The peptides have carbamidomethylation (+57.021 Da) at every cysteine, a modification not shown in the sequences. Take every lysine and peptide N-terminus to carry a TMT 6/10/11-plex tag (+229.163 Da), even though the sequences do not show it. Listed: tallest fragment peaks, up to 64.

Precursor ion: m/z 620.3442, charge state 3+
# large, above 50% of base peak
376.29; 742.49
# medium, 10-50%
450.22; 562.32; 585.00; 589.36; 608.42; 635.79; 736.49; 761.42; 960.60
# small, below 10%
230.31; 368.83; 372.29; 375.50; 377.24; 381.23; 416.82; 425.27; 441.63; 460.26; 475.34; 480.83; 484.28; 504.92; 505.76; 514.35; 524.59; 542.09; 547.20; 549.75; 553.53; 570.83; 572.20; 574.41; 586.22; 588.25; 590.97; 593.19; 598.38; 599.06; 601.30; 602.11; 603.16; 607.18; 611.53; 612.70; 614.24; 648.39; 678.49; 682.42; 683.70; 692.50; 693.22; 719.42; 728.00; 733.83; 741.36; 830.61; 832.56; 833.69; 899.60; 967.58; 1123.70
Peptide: VMSTLAQYM(ox)NVK
Confidence in the match: very strong, 99%
Competing matches: n/a
Calculated mass: 1858.0098 Da | Matched intensity: 64% | Bond coverage: 9 of 11 | Source protein: RNA helicase (PAPYR_2619, A0ABQ8UPS0) | Location: 121-132 | Species: Paratrimastix pyriformis | Precursor neutral mass: 1858.011 Da
Fragment ions: 376.29 -> y1, 377.24 -> y1 isotope, 416.82 -> b6++, 450.22 -> y5++, 460.26 -> b2, 475.34 -> y2, 480.83 -> b7++, 514.35 -> y6++, 562.32 -> b8++, 589.36 -> y3, 635.79 -> b9++, 648.39 -> b4, 719.42 -> y4-NH3, 736.49 -> y4, 742.49 -> b11++, 761.42 -> b5, 832.56 -> b6, 833.69 -> b6 isotope, 899.60 -> y5, 960.60 -> b7, 1123.70 -> b8

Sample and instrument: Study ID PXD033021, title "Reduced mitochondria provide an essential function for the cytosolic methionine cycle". Organism: Paratrimastix pyriformis. Experimental condition: material: cells; tmt channels: differential centrifugation subcellular fractions (LOPIT). The protease used was trypsin. Instrument used: Orbitrap Fusion. Fragmentation used: CID. The fragment scans are low resolution (about ±0.5 m/z).